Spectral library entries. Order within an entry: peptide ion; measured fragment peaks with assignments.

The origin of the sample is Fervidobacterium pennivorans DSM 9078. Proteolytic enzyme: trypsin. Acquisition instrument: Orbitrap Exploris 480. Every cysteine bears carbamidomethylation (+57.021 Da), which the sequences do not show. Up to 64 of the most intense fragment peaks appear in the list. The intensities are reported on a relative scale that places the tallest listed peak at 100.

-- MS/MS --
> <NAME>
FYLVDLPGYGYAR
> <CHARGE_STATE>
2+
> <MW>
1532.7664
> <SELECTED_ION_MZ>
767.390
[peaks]
mz:120.081 ab:52 id:immonium F
mz:129.102 ab:29
mz:136.075 ab:43 id:immonium Y
mz:157.096 ab:12
mz:169.133 ab:30
mz:171.113 ab:7
mz:175.119 ab:24 id:y1
mz:185.164 ab:38 id:internal LV-CO
mz:187.144 ab:8
mz:191.117 ab:6
mz:197.128 ab:23
mz:199.180 ab:15
mz:201.087 ab:6
mz:211.143 ab:6 id:internal LP
mz:213.160 ab:34 id:internal LV
mz:215.139 ab:23
mz:226.560 ab:20
mz:227.175 ab:16
mz:233.165 ab:10
mz:244.093 ab:8
mz:268.165 ab:12 id:internal LPG
mz:270.181 ab:16
mz:277.118 ab:6
mz:277.155 ab:6 id:internal YL
mz:283.144 ab:69 id:a2
mz:311.138 ab:75 id:b2
mz:326.171 ab:6 id:internal DLP
mz:326.244 ab:9
mz:328.187 ab:14 id:internal LVD
mz:371.229 ab:11
mz:374.243 ab:6
mz:397.207 ab:12
mz:424.222 ab:20 id:b3
mz:627.875 ab:10
mz:628.387 ab:8
mz:673.316 ab:11
mz:687.452 ab:15
mz:783.377 ab:100 id:y7
mz:807.430 ab:6
mz:816.492 ab:12
mz:830.453 ab:12
mz:866.471 ab:6
mz:896.461 ab:49 id:y8
mz:929.583 ab:12
mz:937.974 ab:9
mz:945.488 ab:9
mz:970.496 ab:13
mz:1011.487 ab:60 id:y9
mz:1016.586 ab:31
mz:1046.525 ab:19
mz:1058.620 ab:13
mz:1084.590 ab:6
mz:1110.556 ab:38 id:y10
mz:1153.642 ab:8
mz:1159.628 ab:6
mz:1175.677 ab:7
mz:1223.641 ab:31 id:y11
mz:1254.740 ab:53
mz:1268.676 ab:7
mz:1306.688 ab:8
mz:1383.787 ab:10
mz:1384.781 ab:11
mz:1530.857 ab:9
mz:1531.852 ab:11
Confidence in the match: 0.99

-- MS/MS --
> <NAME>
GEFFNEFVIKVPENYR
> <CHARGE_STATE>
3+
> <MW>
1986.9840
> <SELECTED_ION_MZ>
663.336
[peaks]
mz:120.081 ab:100 id:immonium F
mz:124.039 ab:5
mz:129.102 ab:26
mz:136.076 ab:12 id:immonium Y
mz:141.066 ab:18
mz:143.117 ab:5
mz:147.113 ab:3
mz:159.076 ab:24 id:a2
mz:159.091 ab:4
mz:175.119 ab:18 id:y1
mz:180.103 ab:3
mz:183.149 ab:3
mz:185.165 ab:5 id:internal VI-CO
mz:187.071 ab:27 id:b2
mz:197.128 ab:5 id:internal VP
mz:201.123 ab:5
mz:207.114 ab:4
mz:213.160 ab:3 id:internal VI
mz:226.530 ab:9
mz:226.562 ab:33
mz:229.119 ab:4
mz:242.186 ab:5 id:internal IK
mz:244.093 ab:8 id:internal NE
mz:245.114 ab:6
mz:254.151 ab:4
mz:262.119 ab:12 id:internal FN
mz:267.149 ab:10
mz:271.176 ab:3
mz:279.098 ab:5
mz:286.178 ab:4
mz:319.167 ab:7
mz:334.141 ab:6 id:b3
mz:339.664 ab:7 id:y5++
mz:347.160 ab:15
mz:376.185 ab:8 id:internal EFV
mz:378.168 ab:4
mz:391.161 ab:17 id:internal FNE
mz:401.287 ab:23
mz:446.229 ab:7
mz:447.227 ab:4
mz:452.227 ab:7 id:y3
mz:482.258 ab:3
mz:490.231 ab:7 id:internal NEFV
mz:517.267 ab:7
mz:538.233 ab:7 id:internal EFFN
mz:632.854 ab:6 id:y10++
mz:646.353 ab:3
mz:678.319 ab:51 id:y5
mz:718.407 ab:6
mz:754.394 ab:10 id:y12++
mz:754.900 ab:10 id:y12++ isotope
mz:777.387 ab:22 id:y6
mz:807.913 ab:3
mz:827.930 ab:14 id:y13++
mz:868.363 ab:6
mz:901.471 ab:8 id:y14++
mz:902.456 ab:4
mz:905.486 ab:29 id:y7
mz:967.429 ab:5
mz:1018.568 ab:24 id:y8
mz:1020.583 ab:4
mz:1067.651 ab:5
mz:1117.638 ab:12 id:y9
mz:1264.718 ab:6 id:y10
Confidence in the match: 0.99

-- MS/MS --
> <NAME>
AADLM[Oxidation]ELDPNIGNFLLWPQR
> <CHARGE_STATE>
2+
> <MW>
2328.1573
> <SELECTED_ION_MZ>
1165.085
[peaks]
mz:143.081 ab:3 id:b2
mz:175.118 ab:12 id:y1
mz:180.101 ab:3
mz:226.536 ab:8
mz:226.570 ab:7
mz:251.102 ab:2
mz:258.108 ab:18 id:b3
mz:261.126 ab:4 id:internal LM[Oxidation]
mz:277.085 ab:9 id:internal M[Oxidation]E
mz:325.187 ab:2 id:internal PNI
mz:343.198 ab:6 id:a4
mz:371.192 ab:8 id:b4
mz:376.151 ab:4 id:internal DLM[Oxidation]
mz:380.144 ab:4
mz:382.216 ab:3 id:y3-H2O
mz:383.204 ab:5 id:y3-NH3
mz:390.169 ab:8 id:internal LM[Oxidation]E
mz:400.230 ab:75 id:y3
mz:405.140 ab:3
mz:441.197 ab:2
mz:447.193 ab:4 id:internal ADLM[Oxidation]
mz:454.229 ab:5 id:b5-CH4SO
mz:455.222 ab:2
mz:505.194 ab:12 id:internal DLM[Oxidation]E
mz:518.227 ab:9 id:b5
mz:569.275 ab:3
mz:576.231 ab:3
mz:583.271 ab:6 id:b6-CH4SO
mz:586.308 ab:34 id:y4
mz:618.280 ab:5
mz:626.301 ab:2
mz:629.258 ab:3 id:b6-H2O
mz:643.318 ab:2 id:internal PNIGNF
mz:644.311 ab:2
mz:647.268 ab:11 id:b6
mz:689.315 ab:3
mz:696.355 ab:4 id:b7-CH4SO
mz:699.393 ab:12 id:y5
mz:715.330 ab:3
mz:739.376 ab:2
mz:756.405 ab:3
mz:760.353 ab:6 id:b7
mz:793.374 ab:2
mz:811.383 ab:6 id:b8-CH4SO
mz:812.493 ab:6
mz:813.480 ab:2
mz:852.460 ab:2
mz:875.383 ab:7 id:b8
mz:959.546 ab:5 id:y7
mz:1073.577 ab:4
mz:1130.607 ab:28 id:y9
mz:1199.563 ab:3 id:b11
mz:1243.697 ab:6 id:y10
mz:1357.730 ab:4 id:y11
mz:1437.776 ab:5
mz:1454.789 ab:100 id:y12
mz:1470.786 ab:5
mz:1552.803 ab:2
mz:1569.815 ab:27 id:y13
mz:1682.902 ab:10 id:y14
mz:1684.867 ab:4
mz:1726.849 ab:4
mz:1811.949 ab:7 id:y15
mz:1812.930 ab:6
Confidence in the match: 0.99

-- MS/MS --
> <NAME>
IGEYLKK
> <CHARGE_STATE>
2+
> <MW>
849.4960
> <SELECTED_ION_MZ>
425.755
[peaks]
mz:120.065 ab:3
mz:120.081 ab:21
mz:129.066 ab:3
mz:129.091 ab:5
mz:129.102 ab:73 id:y1-H2O
mz:130.086 ab:9 id:y1-NH3
mz:136.076 ab:100 id:immonium Y
mz:136.089 ab:6
mz:141.066 ab:3
mz:143.118 ab:6 id:a2
mz:147.113 ab:20 id:y1
mz:147.908 ab:3
mz:157.095 ab:3
mz:159.076 ab:6
mz:171.113 ab:14 id:b2
mz:175.119 ab:17
mz:182.079 ab:3
mz:185.092 ab:3
mz:186.124 ab:18
mz:187.070 ab:5
mz:197.128 ab:4
mz:203.103 ab:7
mz:207.112 ab:3
mz:215.139 ab:4
mz:226.538 ab:19
mz:226.570 ab:13
mz:235.144 ab:13
mz:242.187 ab:9
mz:243.134 ab:4
mz:249.159 ab:45
mz:249.190 ab:4
mz:255.154 ab:4
mz:257.198 ab:4 id:y2-H2O
mz:260.126 ab:3
mz:275.208 ab:19 id:y2
mz:277.155 ab:8
mz:300.158 ab:3 id:b3
mz:332.230 ab:6
mz:348.188 ab:4
mz:350.133 ab:24 id:internal GEY
mz:369.211 ab:3 id:y6++
mz:383.204 ab:3
mz:383.711 ab:4
mz:388.293 ab:8 id:y3
mz:435.228 ab:3
mz:445.310 ab:10
mz:463.214 ab:6 id:b4
mz:509.301 ab:3
mz:551.354 ab:11 id:y4
mz:556.348 ab:5
mz:574.357 ab:26
mz:589.330 ab:10
mz:680.403 ab:5 id:y5
mz:687.440 ab:11
mz:688.419 ab:4
mz:719.409 ab:6 id:y6-H2O
mz:720.366 ab:3
mz:737.420 ab:72 id:y6
Confidence in the match: 0.98